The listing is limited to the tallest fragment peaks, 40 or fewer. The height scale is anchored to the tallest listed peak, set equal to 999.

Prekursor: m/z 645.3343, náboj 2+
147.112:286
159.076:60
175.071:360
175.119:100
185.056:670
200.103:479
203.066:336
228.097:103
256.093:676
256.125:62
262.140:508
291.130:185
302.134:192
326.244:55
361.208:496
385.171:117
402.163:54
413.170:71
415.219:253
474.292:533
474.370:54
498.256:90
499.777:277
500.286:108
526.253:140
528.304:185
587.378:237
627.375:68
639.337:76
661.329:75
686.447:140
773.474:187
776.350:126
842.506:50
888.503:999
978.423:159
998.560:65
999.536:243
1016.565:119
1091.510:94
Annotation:
147.112 → y(1)
262.140 → y(2)
361.208 → y(3)
474.292 → y(4)
587.378 → y(5)
686.447 → y(6)
773.474 → y(7)
888.503 → y(8)
1016.565 → y(9)
203.066 → b(2)
402.163 → b(4)
998.560 → y(9)-H2O
999.536 → y(9)-NH3
499.777 → y(9)-H2O++
185.056 → b(2)-H2O
256.093 → b(3)-H2O
175.071 → a(2)
159.076 → internal SA
200.103 → internal AQ
302.134 → internal N(+0.98)SV
326.244 → internal VII
415.219 → internal N(+0.98)SVI
Leading candidate: DSAQN(+0.98)SVIIVDK (confident, 99%)
Elemental formula: C54H92N14O22
Error: +2.3 ppm
Matched intensity: 80%
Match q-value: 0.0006
Protein: Transferrin receptor protein 1 (TFRC, P02786)
Residues: 194-205
Neutral mass: 1288.654 Da

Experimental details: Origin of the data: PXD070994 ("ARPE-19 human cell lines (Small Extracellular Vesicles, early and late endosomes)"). The sample comes from Homo sapiens. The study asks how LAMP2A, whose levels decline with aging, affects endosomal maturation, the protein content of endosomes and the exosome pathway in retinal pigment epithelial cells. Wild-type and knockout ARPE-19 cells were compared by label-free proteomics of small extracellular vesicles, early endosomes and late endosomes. Experimental condition: strain: ARPE-19; material: late endosomes; genotype: wild type. Digestion was done with trypsin. Data were collected on Q Exactive HF.